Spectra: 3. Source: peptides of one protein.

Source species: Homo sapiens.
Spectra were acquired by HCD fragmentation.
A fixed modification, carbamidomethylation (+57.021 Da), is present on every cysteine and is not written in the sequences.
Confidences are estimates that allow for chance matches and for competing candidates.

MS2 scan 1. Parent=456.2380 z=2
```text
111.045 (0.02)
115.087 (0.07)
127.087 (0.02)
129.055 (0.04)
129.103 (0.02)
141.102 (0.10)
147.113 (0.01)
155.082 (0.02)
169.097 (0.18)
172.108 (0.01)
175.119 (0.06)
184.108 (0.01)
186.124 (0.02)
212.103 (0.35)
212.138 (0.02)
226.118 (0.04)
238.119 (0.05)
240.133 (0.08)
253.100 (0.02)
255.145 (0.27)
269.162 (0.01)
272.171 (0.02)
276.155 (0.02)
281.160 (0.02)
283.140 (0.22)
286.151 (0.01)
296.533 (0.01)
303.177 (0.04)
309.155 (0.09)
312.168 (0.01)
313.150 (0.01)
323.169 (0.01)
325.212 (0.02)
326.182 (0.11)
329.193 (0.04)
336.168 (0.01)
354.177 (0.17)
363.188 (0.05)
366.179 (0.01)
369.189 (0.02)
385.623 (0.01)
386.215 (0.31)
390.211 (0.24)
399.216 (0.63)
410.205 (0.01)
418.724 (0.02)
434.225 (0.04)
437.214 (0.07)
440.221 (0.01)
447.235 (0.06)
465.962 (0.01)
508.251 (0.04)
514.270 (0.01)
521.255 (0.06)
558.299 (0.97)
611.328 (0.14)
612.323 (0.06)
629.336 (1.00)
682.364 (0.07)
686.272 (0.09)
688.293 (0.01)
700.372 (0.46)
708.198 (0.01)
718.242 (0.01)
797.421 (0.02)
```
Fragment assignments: y7 629.336 | y6 558.299 | y9++ 399.216 | y8 700.372 | b3 212.103 | y4 386.215 | y2-NH3 255.145 | y9-H2O++ 390.211 | b4 283.140 | internal PA 169.097 | b5 354.177 | y7-H2O 611.328 | a5 326.182 | internal PA-CO 141.102 | internal PAA 240.133 | b6-H2O 437.214 | y8-H2O 682.364 | y1 175.119 | prec-H2O++ 447.235 | b7-H2O 508.251 | internal GPA 226.118 | y3 329.193 | y9 797.421 | y10-H2O++ 418.724 | y4-NH3 369.189 | internal GP 155.082 | y2 272.171 | internal GP-CO 127.087 | y3-NH3 312.168 | a3 184.108 | y5-NH3 440.221 | b5-H2O 336.168
Top candidate: GGPAATAGGPR
Conf.: 99%
Other contenders: none in contention

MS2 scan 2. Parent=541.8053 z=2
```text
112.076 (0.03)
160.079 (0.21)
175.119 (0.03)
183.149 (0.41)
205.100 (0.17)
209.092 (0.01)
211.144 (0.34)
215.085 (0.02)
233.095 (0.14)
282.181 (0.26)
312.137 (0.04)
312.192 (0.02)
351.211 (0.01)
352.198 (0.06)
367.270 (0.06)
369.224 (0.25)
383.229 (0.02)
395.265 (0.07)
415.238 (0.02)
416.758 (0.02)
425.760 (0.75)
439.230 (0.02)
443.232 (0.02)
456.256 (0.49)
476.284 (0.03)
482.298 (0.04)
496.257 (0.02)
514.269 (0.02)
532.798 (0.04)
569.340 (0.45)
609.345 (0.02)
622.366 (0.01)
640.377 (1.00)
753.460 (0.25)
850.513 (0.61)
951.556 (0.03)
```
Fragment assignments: y6 640.377 | y8++ 425.760 | y8 850.513 | y4 456.256 | y5 569.340 | internal PL-CO 183.149 | internal PL 211.144 | internal PLA 282.181 | y3 369.224 | y7 753.460 | a2 205.100 | b2 233.095 | internal PLAL 395.265 | y3-NH3 352.198 | prec-H2O++ 532.798 | b3-H2O 312.137 | internal PLALS 482.298 | y9++ 476.284 | y1 175.119 | y9 951.556 | y8-H2O++ 416.758 | a4 415.238 | b5 514.269 | b4 443.232 | b6-H2O 609.345 | b5-H2O 496.257 | internal TPL 312.192 | internal TPLA 383.229 | b2-H2O 215.085 | y4-NH3 439.230 | y3-H2O 351.211 | y6-H2O 622.366
Top candidate: MTPLALSPPR
Conf.: 99%
Other contenders: none in contention

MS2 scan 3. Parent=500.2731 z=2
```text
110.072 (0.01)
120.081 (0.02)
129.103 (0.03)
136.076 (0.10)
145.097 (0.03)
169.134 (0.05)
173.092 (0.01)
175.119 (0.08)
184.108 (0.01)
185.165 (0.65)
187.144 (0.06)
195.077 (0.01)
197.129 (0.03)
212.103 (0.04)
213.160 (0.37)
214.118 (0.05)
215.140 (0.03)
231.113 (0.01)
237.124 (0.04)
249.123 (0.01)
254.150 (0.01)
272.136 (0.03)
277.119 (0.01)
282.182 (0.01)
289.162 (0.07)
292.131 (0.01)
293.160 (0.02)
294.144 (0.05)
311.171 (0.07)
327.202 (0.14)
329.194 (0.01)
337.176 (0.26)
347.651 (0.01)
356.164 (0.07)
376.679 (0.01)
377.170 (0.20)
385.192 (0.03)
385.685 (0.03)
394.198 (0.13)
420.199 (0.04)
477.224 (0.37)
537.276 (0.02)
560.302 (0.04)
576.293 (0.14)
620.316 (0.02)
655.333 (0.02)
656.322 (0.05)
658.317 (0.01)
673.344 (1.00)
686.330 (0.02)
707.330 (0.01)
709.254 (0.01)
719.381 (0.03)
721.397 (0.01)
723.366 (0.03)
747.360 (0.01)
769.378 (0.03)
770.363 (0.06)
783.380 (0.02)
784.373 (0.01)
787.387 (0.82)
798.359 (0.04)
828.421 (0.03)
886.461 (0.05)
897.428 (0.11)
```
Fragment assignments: y6 673.344 | y7 787.387 | a2 185.165 | b2 213.160 | y4 477.224 | y6++ 337.176 | y5 576.293 | b3 327.202 | y7++ 394.198 | y1 175.119 | internal VNP 311.171 | y2 289.162 | y7-NH3 770.363 | internal VN 214.118 | y6-NH3 656.322 | y8 886.461 | internal PV-CO 169.134 | internal NP 212.103 | y3 420.199 | y7-NH3++ 385.685 | y2-NH3 272.136 | internal PV 197.129 | internal PVGM 385.192 | internal NP-CO 184.108 | internal PVG 254.150
Top candidate: LVNPVGMNR
Conf.: 99%
Other contenders: none in contention

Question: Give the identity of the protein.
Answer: Sex comb on midleg-like protein 4 (SCML4, Q8N228).

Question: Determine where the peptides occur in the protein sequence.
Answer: MTPLALSPPR (59-68), LVNPVGMNR (237-245), GGPAATAGGPR (281-291).

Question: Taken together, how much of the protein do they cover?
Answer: Residues covered: 30; residues in the protein: 414; coverage: 7%.